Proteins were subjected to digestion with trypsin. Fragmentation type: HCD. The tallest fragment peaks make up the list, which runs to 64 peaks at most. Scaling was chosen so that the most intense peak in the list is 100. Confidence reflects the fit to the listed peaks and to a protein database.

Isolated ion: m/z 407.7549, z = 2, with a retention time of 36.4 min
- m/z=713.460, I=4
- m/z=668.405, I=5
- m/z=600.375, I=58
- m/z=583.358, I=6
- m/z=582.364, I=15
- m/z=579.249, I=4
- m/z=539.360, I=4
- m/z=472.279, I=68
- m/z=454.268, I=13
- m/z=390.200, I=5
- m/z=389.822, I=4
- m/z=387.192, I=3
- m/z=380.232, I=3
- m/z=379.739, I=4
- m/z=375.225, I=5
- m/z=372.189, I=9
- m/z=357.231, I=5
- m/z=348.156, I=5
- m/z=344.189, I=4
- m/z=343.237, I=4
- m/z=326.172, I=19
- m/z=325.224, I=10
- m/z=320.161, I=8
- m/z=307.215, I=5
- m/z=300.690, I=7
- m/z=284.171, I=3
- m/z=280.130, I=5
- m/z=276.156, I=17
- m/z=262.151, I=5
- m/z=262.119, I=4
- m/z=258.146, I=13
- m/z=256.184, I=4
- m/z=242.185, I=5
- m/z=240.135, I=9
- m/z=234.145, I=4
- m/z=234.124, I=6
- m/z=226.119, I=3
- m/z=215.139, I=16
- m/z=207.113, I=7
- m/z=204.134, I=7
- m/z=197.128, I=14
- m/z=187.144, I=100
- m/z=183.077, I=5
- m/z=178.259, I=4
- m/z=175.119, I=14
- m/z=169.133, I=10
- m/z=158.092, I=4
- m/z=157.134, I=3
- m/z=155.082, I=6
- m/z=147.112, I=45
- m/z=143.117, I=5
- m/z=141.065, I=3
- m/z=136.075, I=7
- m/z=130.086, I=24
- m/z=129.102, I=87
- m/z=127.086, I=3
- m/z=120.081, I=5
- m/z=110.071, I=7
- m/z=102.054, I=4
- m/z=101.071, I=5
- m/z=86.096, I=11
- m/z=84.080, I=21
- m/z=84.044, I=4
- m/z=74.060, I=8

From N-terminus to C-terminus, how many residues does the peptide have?
7 residues.

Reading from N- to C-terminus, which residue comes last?
K, that is, lysine.

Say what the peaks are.
* 187.144 = a2
* 129.102 = y1-H2O
* 472.279 = y4
* 600.375 = y5
* 147.112 = y1
* 130.086 = y1-NH3
* 84.080 = imm K-NH3
* 326.172 = internal PVE
* 276.156 = y2
* 215.139 = b2
* 582.364 = y5-H2O
* 197.128 = b2-H2O
* 258.146 = y2-H2O
* 454.268 = y4-H2O
* 86.096 = imm L/I
* 325.224 = b3-H2O
* 74.060 = a1
* 300.690 = y5 2+
* 242.185 = internal LK
* 668.405 = b6
* 375.225 = y3
* 357.231 = y6 2+
* 343.237 = b3
* 102.054 = imm E
* 713.460 = y6
* 84.044 = imm E-H2O
* 539.360 = b5

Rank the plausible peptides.
TLKPVEK
ID confidence: 99%